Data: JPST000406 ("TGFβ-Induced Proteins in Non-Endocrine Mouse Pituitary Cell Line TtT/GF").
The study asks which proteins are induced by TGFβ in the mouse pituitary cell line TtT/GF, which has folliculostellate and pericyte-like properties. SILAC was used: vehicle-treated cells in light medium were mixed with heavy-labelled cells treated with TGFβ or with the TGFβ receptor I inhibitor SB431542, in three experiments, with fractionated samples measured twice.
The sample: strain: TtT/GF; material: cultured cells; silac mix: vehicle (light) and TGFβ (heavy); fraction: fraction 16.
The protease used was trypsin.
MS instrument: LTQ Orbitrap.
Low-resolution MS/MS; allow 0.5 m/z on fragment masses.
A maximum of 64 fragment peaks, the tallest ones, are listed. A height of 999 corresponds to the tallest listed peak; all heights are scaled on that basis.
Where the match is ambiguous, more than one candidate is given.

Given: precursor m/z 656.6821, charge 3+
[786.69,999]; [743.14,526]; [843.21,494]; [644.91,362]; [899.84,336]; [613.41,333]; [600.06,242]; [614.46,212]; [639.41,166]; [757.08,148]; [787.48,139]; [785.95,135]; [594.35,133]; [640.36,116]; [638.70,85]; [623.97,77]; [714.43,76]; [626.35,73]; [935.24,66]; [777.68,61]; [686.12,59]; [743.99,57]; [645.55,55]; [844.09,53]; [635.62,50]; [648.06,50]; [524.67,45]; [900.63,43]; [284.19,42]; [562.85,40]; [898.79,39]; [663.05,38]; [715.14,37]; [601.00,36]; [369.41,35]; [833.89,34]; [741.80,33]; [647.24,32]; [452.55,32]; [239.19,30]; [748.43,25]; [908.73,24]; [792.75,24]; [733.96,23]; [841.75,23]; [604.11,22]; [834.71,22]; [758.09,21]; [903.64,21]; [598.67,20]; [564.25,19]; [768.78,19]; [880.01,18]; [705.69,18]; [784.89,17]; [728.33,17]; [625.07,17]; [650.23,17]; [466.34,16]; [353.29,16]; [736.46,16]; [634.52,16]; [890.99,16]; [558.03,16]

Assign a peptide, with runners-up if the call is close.
VALLSGGGSGHEPAHAGFIGK(+6.02) [0.99]

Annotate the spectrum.
b3 284.19 | y19-H2O+++ or y19-NH3+++ 594.35 | y19+++ or b20-H2O+++ 600.06 | y16++ 743.14 | y17++ 786.69 | y18++ 843.21 | y19++ 899.84 | y9 903.64 | y20++ 935.24

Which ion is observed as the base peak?
For m/z 786.69, the assignment is y17++: the last 17 residues (SGGGSGHEPAHAGFIGK), charge 2+.

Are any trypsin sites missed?
Zero missed sites.

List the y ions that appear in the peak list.
y9, y16, y17, y18, y19 and y20.

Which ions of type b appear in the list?
b3.